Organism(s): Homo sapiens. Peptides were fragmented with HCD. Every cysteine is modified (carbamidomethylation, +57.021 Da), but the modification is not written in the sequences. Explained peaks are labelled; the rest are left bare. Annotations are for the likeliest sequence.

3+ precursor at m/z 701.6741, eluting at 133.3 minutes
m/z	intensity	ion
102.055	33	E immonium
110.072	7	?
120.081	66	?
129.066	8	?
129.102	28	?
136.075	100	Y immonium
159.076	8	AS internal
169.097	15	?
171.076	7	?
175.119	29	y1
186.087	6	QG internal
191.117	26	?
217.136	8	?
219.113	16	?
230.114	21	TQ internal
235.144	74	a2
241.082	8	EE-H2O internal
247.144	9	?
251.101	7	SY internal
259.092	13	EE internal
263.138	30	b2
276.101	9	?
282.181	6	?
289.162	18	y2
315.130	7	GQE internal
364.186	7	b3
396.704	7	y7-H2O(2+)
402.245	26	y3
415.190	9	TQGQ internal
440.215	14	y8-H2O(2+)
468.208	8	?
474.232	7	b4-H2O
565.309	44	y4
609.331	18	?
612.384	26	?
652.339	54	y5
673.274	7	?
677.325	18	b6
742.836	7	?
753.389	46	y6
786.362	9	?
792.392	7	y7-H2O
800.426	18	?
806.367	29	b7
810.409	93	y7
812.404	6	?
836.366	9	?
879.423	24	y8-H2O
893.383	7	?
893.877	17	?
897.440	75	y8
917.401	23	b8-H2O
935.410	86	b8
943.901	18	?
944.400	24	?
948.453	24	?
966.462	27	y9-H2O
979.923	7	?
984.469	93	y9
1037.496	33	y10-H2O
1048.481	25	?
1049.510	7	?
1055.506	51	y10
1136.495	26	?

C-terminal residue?
R = arginine.

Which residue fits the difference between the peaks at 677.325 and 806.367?
The two peaks differ by 129.042; this matches glutamate (E), residue mass 129.043.

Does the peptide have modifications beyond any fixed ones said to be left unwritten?
No modifications to list.

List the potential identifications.
YVTQGQEEIASSGTSYLNR
Est. probability: 99%

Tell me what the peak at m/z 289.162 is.
At m/z 289.162: y2, corresponding to the last 2 residues (NR), charge 1+.

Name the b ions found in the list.
b2, b3, b6, b7 and b8.

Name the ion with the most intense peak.
mz=136.075; ion=Y immonium; description=the immonium ion of tyrosine